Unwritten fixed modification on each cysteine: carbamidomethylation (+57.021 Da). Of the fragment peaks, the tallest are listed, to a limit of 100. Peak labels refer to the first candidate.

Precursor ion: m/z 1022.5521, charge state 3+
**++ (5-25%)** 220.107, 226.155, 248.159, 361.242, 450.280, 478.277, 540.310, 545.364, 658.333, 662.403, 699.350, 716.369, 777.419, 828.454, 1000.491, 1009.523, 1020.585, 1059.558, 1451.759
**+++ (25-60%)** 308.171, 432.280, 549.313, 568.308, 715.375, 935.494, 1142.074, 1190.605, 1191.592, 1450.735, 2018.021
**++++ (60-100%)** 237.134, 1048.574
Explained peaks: y2 248.159, y3 361.242, y4 432.280, y5 545.364, y10 1059.558, y11 1190.605, y13 1450.735, y18(2+) 1009.523, b2 237.134, b3 308.171, b5 478.277, b6 549.313, b7 662.403, b8 777.419, b10 935.494, b11 1048.574, b28-NH3(2+) 1451.759, a5 450.280, a11 1020.585, PK internal 226.155, PKDNI internal 568.308, PKDNIF internal 715.375
Peptide: VHAGLAIDTGIPKDNIFIMENGDVLALTK (confident, 99%)
Mods: none
Monoisotopic mass: 3064.6267 Da
Mass error: +2.5 ppm
Matched intensity: 76%
Backbone bonds with an ion: 15 of 28
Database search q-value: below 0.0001
Source protein: Ribonuclease J (rnj, A0AAX1K145)
Species: Streptococcus mutans
Residues the ladder does not order: V1-H2, G4-L5, T9-G10, P12-I16, F17-I18, E20-V24, T28-K29

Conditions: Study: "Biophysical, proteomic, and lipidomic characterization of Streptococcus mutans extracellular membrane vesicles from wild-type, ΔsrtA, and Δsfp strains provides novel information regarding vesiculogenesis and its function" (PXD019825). In terms of species, the sample is from Streptococcus mutans serotype C. Sample conditions: material: cytoplasmic membrane; medium: Terleckyj defined medium; genotype: srtA deletion. Peptides were produced with trypsin as the protease. Run on Q Exactive HF.